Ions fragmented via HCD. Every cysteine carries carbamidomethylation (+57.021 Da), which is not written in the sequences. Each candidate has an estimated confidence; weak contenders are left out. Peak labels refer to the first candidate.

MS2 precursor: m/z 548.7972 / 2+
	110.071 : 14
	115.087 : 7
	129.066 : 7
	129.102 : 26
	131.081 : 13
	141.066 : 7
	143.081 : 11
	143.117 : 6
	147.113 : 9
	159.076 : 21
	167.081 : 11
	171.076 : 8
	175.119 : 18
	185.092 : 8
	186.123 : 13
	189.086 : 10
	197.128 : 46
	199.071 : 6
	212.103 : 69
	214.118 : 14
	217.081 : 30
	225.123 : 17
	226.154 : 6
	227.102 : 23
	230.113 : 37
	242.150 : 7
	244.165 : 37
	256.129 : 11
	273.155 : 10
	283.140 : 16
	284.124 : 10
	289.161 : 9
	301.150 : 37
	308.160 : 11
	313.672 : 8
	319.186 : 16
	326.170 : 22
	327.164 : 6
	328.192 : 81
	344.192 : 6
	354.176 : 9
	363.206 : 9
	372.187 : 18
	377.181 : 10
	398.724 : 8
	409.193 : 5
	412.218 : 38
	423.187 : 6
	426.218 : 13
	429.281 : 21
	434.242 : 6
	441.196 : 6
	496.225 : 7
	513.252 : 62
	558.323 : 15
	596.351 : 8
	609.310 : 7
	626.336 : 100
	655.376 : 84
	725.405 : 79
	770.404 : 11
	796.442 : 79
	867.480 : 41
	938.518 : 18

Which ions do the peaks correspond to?
175.119 y1+
289.161 y2+
426.218 y3+
513.252 y4+
626.336 y5+
313.672 y5++
725.405 y6+
363.206 y6++
796.442 y7+
398.724 y7++
867.480 y8+
434.242 y8++
938.518 y9+
159.076 b2+
230.113 b3+
301.150 b4+
372.187 b5+
409.193 y3-NH3+
496.225 y4-NH3+
609.310 y5-NH3+
141.066 b2-H2O+
212.103 b3-H2O+
283.140 b4-H2O+
354.176 b5-H2O+
131.081 a2+
273.155 a4+
344.192 a5+
115.087 internal AA-CO
143.081 internal AA
214.118 internal AAA
242.150 internal AAV
110.071 immonium H

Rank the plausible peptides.
ASAAAVLSHNR - confident

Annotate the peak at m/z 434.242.
Identity of m/z 434.242: y8++ - the last 8 residues (AAVLSHNR), charge 2+.

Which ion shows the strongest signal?
The signal at m/z 626.336 corresponds to y5+, namely the last 5 residues (LSHNR), charge 1+.

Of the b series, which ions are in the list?
b2, b3, b4 and b5.